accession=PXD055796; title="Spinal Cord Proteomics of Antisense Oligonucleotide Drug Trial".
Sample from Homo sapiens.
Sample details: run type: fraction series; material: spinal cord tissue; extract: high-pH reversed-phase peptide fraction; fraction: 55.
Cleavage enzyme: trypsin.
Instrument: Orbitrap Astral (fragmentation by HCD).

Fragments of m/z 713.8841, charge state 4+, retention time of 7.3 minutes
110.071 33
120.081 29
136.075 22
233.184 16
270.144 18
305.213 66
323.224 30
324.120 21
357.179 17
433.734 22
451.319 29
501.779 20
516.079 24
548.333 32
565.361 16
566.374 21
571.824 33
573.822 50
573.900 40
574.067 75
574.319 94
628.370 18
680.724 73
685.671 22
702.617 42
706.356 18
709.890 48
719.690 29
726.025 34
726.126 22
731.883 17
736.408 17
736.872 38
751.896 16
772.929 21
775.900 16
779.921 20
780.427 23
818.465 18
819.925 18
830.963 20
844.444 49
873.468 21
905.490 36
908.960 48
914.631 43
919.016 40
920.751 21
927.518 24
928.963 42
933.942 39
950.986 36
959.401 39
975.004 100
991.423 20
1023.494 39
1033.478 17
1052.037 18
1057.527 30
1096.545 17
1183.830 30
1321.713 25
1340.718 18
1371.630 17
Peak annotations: 451.319 (y1 +K[TMTpro]) | 565.361 (y2 +N) | 818.465 (b4) | 571.824 (b7^2 +LPN) | 628.370 (b8^2 +L) | 736.408 (b10^2 +ES) | 779.921 (b11^2 +S) | 844.444 (b12^2 +E) | 908.960 (b13^2 +E) | 548.333 (y2-NH3) | 574.319 (y7-H2O^2) | 950.986 (b14-NH3^2) | 305.213 (cleaved tag) | 780.427 (b11^2 M+1)
Ranking:
  [TMTpro]-IREDLPNLESSEETEQINK[TMTpro] [99%]
Mods: a TMTpro tag on the N-terminus and a TMTpro tag on K19; Chemical formula: C109[13C]14H204N28[15N]4O44; Calculated monoisotopic mass: 2851.5060 Da; Precursor mass error: +0.4 ppm; Share of listed intensity explained: 25%; Cleavages seen: 9 of 18; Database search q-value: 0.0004; Species: Homo sapiens; Neutral mass: 2851.507 Da